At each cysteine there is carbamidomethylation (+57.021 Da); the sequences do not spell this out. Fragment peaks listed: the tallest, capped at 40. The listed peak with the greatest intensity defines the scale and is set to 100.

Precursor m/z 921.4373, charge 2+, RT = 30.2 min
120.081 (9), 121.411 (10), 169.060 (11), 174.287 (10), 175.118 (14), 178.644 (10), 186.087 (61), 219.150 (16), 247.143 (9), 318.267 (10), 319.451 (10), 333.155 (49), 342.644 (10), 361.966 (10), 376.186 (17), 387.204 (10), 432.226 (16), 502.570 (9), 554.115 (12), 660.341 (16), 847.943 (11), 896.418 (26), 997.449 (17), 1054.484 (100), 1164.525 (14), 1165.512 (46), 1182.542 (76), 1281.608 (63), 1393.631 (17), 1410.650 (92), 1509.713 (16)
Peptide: GQFVEVQGTGEEATFSR
Match probability: 99%
Mods: none | Molecular formula: C79H120N22O29 | Calculated monoisotopic mass: 1840.8592 Da | Matched intensity: 86% | Measured neutral mass: 1840.860 Da | Residues whose order the peaks leave open: G1-Q2, G10-S16
Fragment matches:
120.081 9 immonium F
121.411 10 n/a
169.060 11 b(2)-NH3
174.287 10 n/a
175.118 14 y(1)
178.644 10 n/a
186.087 61 b(2)
219.150 16 FV-CO internal
247.143 9 FV internal
318.267 10 n/a
319.451 10 n/a
333.155 49 b(3)
342.644 10 n/a
361.966 10 n/a
376.186 17 FVE internal
387.204 10 n/a
432.226 16 b(4)
502.570 9 n/a
554.115 12 n/a
660.341 16 b(6)
847.943 11 n/a
896.418 26 y(8)
997.449 17 y(9)
1054.484 100 y(10)
1164.525 14 y(11)-H2O
1165.512 46 y(11)-NH3
1182.542 76 y(11)
1281.608 63 y(12)
1393.631 17 y(13)-NH3
1410.650 92 y(13)
1509.713 16 y(14)

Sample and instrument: Protease: trypsin. Setup: Q Exactive HF, HCD.